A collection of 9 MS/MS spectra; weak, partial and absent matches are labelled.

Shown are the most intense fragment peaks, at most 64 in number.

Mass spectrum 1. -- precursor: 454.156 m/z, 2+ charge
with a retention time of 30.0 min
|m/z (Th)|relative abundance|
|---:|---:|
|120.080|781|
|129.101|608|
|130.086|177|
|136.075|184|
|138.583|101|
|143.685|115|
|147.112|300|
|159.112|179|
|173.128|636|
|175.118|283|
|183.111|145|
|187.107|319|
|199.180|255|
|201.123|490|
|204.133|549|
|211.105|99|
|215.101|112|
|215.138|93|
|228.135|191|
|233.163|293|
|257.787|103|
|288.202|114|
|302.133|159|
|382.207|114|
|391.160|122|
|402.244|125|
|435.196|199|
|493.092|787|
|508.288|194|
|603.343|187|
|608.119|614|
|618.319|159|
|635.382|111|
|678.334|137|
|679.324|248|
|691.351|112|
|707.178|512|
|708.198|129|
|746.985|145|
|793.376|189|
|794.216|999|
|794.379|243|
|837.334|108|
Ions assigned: none
Likeliest peptide: unidentified

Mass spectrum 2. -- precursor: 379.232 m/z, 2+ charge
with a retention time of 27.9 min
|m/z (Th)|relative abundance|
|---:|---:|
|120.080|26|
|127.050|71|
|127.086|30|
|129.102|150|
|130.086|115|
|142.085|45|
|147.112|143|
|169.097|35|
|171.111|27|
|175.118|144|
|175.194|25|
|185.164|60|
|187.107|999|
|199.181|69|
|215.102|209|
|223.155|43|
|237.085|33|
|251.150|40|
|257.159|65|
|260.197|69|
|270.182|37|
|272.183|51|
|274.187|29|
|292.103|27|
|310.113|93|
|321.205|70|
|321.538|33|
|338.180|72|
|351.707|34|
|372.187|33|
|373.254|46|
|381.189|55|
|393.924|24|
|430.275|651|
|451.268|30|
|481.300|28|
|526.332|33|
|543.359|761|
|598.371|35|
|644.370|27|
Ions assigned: {"y1": 175.12, "y2": 274.19, "y3": 373.25, "y4": 430.28, "y5": 543.36, "y5++": 272.18, "b2": 215.10, "y2-NH3": 257.16, "y5-NH3": 526.33, "a2": 187.11, "IG internal": 171.11, "VIG internal": 270.18}
Likeliest peptide: DVIGVVR [85%]; anything else [15%]
Mods: none; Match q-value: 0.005; Residues the ladder does not order: D1-V2

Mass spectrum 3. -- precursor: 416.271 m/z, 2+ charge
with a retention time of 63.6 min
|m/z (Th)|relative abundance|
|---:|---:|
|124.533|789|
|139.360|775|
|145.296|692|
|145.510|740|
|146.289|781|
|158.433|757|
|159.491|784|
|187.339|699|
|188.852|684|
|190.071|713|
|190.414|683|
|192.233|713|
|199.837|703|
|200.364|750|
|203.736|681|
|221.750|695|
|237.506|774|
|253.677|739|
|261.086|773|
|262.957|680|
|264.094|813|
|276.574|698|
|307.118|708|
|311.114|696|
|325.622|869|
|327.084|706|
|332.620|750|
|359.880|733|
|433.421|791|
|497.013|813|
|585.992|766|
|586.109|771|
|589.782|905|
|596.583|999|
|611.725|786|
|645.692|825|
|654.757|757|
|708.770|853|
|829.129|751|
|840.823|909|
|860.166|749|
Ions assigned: none
Likeliest peptide: unassigned

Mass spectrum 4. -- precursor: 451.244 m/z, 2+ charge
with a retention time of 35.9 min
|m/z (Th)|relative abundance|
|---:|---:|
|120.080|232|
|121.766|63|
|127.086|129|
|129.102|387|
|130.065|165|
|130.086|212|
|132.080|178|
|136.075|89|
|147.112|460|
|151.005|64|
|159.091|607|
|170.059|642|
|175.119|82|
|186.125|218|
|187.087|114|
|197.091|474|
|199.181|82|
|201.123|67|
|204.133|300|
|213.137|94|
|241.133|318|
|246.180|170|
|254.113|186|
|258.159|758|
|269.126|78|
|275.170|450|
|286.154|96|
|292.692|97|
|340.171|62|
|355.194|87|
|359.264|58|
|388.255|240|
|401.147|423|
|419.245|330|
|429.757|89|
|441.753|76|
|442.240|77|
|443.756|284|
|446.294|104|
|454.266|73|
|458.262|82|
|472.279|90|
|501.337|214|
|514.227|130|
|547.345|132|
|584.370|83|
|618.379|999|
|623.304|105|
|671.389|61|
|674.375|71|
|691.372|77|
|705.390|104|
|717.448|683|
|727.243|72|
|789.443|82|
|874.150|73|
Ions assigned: none
Likeliest peptide: none found

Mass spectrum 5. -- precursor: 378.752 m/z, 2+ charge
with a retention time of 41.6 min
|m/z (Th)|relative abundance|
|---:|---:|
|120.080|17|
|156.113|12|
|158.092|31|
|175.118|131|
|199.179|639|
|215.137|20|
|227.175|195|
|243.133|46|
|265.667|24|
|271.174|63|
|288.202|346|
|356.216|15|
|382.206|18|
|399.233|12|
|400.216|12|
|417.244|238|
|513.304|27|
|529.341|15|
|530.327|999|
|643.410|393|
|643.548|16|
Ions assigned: none
Likeliest peptide: unidentified

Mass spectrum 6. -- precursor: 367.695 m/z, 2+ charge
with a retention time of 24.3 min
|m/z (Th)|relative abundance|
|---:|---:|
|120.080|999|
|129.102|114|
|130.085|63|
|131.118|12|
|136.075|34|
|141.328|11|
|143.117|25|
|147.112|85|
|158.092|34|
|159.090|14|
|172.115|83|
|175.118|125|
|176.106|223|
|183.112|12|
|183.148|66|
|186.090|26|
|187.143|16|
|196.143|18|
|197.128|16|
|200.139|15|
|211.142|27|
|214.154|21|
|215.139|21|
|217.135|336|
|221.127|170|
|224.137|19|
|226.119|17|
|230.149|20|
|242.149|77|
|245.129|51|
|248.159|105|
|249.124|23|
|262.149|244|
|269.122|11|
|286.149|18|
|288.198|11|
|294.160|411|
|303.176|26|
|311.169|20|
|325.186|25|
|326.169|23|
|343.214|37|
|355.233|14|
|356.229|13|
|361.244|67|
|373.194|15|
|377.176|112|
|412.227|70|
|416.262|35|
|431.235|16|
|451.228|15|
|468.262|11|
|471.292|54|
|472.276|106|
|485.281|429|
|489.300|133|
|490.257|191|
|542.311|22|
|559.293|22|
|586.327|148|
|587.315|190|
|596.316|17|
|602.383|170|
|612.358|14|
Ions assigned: {"y1": 147.11, "y2": 248.16, "y5": 490.26, "y6": 587.32, "y6++": 294.16, "b2": 245.13, "y1-H2O": 129.10, "y1-NH3": 130.09, "y2-H2O": 230.15, "a2": 217.14, "imm F": 120.08}
Likeliest peptide: FPANGTK [40%]; anything else [60%]

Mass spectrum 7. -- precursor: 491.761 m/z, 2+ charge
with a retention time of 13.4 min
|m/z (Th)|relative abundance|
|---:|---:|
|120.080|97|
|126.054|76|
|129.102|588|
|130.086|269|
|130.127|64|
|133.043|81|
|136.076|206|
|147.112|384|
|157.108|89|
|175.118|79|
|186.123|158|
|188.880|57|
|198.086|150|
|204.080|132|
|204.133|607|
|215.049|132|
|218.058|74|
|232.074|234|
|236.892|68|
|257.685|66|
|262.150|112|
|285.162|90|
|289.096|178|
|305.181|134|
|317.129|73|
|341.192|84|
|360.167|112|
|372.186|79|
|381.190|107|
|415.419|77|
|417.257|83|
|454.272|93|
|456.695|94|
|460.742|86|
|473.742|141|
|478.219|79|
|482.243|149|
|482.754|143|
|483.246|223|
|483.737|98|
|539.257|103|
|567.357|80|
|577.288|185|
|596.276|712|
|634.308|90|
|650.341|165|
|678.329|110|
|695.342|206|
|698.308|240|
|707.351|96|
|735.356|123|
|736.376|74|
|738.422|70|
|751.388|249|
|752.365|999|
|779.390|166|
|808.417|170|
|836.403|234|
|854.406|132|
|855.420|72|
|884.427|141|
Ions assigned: {"y1": 147.11, "y2": 204.13, "y3": 305.18, "y6": 698.31, "y7": 854.41, "b5": 678.33, "b6": 779.39, "b7": 836.40, "y1-H2O": 129.10, "y1-NH3": 130.09, "y2-H2O": 186.12, "b6-H2O++": 381.19, "a5": 650.34, "a6": 751.39, "precursor-H2O++": 482.75, "precursor-NH3++": 483.25, "imm F": 120.08}
Likeliest peptide: KRFDMTGK [75%]; anything else [25%]

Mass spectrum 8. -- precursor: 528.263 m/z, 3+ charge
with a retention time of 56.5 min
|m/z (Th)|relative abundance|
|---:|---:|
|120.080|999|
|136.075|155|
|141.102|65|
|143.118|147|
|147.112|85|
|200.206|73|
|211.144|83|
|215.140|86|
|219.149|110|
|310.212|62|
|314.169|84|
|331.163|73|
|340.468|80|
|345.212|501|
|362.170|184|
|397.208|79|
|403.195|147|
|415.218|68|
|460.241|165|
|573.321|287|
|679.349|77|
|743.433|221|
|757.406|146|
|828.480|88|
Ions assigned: {"y1": 147.11, "y3": 345.21, "y4": 460.24, "y5": 573.32, "y7": 743.43, "b3": 362.17, "a2": 219.15, "imm F": 120.08}
Likeliest peptide: FVDMFEAGIIDPTK [90%]
Mods: none; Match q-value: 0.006; Residues the ladder does not order: F1-D3, M4-A7, G8-I9, P12-T13

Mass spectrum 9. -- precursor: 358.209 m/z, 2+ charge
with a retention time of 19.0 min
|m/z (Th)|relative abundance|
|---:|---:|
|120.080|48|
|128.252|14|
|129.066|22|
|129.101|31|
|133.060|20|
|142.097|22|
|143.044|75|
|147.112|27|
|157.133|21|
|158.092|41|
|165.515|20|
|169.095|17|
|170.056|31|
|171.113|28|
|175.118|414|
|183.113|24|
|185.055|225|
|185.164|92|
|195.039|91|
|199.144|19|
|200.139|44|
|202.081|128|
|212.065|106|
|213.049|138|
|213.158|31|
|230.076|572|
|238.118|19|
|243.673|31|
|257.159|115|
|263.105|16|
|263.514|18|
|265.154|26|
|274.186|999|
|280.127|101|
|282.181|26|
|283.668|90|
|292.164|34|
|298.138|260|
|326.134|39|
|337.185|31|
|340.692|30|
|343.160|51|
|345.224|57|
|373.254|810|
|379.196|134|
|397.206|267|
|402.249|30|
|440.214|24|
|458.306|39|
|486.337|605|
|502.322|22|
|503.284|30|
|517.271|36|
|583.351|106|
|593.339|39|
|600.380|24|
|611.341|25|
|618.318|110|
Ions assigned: none
Likeliest peptide: unknown

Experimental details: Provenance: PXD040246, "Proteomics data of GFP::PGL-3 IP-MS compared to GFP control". Sample organism: Caenorhabditis elegans. Embryo extracts incubated with GFP-Trap beads, washed, boiled in SDS buffer, SDS-PAGE and in-gel digestion; nanoLC (C18, 73-min gradient) on Orbitrap Exploris 480 with FAIMS Pro (CV -45/-65), DDA, label-free quantification. Experimental condition: material: embryos; treatment: heat stress (26 °C); extract: GFP-Trap immunoprecipitation. Proteins were subjected to digestion with trypsin. Tandem mass spectra were obtained on Orbitrap Exploris 480 by means of HCD fragmentation.